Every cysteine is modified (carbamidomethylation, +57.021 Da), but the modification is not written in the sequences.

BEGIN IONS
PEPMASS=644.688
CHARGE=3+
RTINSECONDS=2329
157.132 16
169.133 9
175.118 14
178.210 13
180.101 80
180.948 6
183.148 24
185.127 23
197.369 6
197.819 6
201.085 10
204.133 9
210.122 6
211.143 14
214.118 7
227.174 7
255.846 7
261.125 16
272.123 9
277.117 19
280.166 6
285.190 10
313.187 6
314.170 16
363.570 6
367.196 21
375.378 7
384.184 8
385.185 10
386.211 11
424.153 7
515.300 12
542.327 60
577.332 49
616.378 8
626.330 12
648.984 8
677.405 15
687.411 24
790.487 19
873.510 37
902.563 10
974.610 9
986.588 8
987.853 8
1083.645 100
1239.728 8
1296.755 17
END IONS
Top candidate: IM[+15.9949]FEVGGVPLSVAKEALR
Reliability: 99%
Modifications: oxidation on M2
Backbone bonds with an ion: 9 of 17
Protein's organism: Flavobacterium johnsoniae
Order taken from the database: I1-M2, F3-V5, G7-V8, S11-V12, K14-L17
Peak identities: 175.12 -> y1 | 214.12 -> VGG internal | 261.13 -> b2 | 313.19 -> VGGV internal | 314.17 -> EAL internal | 424.15 -> M[+15.9949]FE internal | 542.33 -> y10++ | 616.38 -> y5 | 687.41 -> y6 | 873.51 -> y8 | 986.59 -> y9 | 1083.65 -> y10 | 1239.73 -> y12 | 1296.76 -> y13

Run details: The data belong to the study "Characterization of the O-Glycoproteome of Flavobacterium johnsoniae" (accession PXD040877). The sample comes from Flavobacterium johnsoniae UW101. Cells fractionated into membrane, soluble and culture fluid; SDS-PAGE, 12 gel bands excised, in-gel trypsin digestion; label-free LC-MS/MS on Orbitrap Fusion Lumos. Protease: trypsin. The experiment used Orbitrap Fusion Lumos as its mass spectrometer.